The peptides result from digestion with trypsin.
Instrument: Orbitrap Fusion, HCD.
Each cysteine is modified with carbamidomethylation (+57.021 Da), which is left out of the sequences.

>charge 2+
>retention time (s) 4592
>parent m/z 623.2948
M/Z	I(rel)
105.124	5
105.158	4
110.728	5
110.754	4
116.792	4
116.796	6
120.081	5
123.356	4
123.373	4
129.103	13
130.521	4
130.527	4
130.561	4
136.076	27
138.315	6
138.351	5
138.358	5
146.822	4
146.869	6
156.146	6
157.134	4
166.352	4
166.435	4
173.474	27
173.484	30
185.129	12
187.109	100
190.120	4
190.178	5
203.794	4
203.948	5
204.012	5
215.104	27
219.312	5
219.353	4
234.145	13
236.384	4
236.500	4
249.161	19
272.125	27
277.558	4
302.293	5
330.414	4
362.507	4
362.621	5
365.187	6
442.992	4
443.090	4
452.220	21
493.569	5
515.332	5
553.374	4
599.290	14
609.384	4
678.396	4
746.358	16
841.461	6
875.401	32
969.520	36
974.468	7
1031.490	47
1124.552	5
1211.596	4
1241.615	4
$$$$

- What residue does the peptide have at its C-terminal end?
  Lysine, symbol K.

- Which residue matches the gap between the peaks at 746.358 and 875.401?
  The spacing of 129.043 matches glutamate (E), whose residue mass is 129.043.

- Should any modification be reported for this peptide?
  Nope.

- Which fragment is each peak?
  187.109 a2 | 1031.490 y9 | 875.401 y7 | 272.125 b3 | 215.104 b2 | 452.220 y4 | 746.358 y6 | 599.290 y5 | 234.145 y2 | 129.103 y1-H2O | 974.468 y8 | 365.187 y3 | 120.081 immonium F

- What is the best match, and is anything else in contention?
  DVGVEFFSMSK (0.99)
Probable second peptide in the scan: YIGAYYAVLGR/2 at m/z 623.34, with 515.332 y5 | 678.396 y6 | 841.461 y7 | 969.520 y9